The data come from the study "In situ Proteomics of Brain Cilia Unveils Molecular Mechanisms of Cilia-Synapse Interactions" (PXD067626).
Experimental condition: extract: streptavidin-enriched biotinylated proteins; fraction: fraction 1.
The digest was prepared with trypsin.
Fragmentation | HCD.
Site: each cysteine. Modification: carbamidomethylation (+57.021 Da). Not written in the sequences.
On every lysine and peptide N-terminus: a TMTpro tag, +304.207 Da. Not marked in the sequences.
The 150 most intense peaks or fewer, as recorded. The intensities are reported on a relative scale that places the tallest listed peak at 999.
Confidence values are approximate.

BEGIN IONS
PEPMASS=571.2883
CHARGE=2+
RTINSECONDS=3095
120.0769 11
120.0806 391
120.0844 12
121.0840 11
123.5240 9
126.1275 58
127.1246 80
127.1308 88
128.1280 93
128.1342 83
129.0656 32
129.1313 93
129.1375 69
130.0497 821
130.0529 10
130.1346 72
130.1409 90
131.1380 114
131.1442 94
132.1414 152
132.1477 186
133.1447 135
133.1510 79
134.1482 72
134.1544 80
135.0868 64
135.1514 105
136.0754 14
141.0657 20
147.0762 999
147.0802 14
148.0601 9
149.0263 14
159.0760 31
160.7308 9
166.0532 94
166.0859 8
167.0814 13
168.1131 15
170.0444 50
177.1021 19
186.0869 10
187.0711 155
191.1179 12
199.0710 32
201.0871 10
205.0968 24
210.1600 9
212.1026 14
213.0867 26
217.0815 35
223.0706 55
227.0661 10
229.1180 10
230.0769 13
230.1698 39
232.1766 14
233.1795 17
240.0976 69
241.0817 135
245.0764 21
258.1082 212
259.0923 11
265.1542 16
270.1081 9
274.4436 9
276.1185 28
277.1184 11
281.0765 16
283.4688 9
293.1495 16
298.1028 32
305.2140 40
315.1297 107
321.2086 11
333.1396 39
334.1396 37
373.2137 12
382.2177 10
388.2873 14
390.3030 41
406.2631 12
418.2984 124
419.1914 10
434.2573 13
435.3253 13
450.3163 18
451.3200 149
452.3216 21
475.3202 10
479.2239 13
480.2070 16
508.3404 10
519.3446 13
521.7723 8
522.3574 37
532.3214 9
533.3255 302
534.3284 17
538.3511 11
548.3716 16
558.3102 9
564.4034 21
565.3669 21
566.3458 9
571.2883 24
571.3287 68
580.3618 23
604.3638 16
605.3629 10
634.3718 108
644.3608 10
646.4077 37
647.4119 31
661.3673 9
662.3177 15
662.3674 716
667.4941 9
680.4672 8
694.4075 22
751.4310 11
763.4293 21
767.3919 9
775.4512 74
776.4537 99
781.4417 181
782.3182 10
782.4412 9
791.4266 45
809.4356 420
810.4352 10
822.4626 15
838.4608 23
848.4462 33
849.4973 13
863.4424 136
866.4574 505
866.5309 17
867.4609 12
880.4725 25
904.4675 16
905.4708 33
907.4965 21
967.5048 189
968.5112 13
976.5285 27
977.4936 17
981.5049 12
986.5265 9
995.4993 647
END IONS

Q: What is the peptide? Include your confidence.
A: LDEFGEQ - 0.98

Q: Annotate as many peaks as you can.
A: 120.08 imm(F), 121.08 imm(F) isotope, 126.13 reporter, 127.12 reporter, 127.13 reporter, 128.13 reporter, 128.13 reporter, 129.07 y1-H2O, 129.13 reporter, 129.14 reporter, 130.13 reporter, 130.14 reporter, 131.14 reporter, 131.14 reporter, 132.14 reporter, 132.15 reporter, 133.14 reporter, 133.15 reporter, 134.15 reporter, 134.15 reporter, 135.15 reporter, 147.08 y1, 159.08 int(GE-CO), 177.10 int(FG-CO), 187.07 int(GE), 205.10 int(FG), 217.08 int(DE-CO), 227.07 int(DE-H2O), 245.08 int(DE), 258.11 y2-H2O, 259.09 y2-NH3, 276.12 y2, 277.12 int(EF), 305.21 intact tag, 315.13 y3-H2O, 333.14 y3, 334.14 int(EFG), 390.30 a1, 418.30 b1, 480.21 y4, 533.33 b2, 534.33 b2 isotope, 571.29 precursor++, 634.37 a3, 644.36 b3-H2O, 662.37 b3, 781.44 a4, 782.44 a4 isotope, 791.43 b4-H2O, 809.44 b4, 810.44 b4 isotope, 838.46 a5, 848.45 b5-H2O, 866.46 b5, 867.46 b5 isotope, 967.50 a6, 968.51 a6 isotope, 977.49 b6-H2O, 995.50 b6

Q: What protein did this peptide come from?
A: Sarcoplasmic/endoplasmic reticulum calcium ATPase 1 (Atp2a1, Q8R429), residues 253 to 259 (shared; other genes: 1).

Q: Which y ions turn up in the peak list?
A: y1, y2, y3 and y4.

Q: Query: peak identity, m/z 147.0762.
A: mz=147.0762; ion=y1; description=the last residue (Q), charge 1+

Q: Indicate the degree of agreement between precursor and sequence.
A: The computed m/z is 571.2885; the error is therefore -0.3 ppm.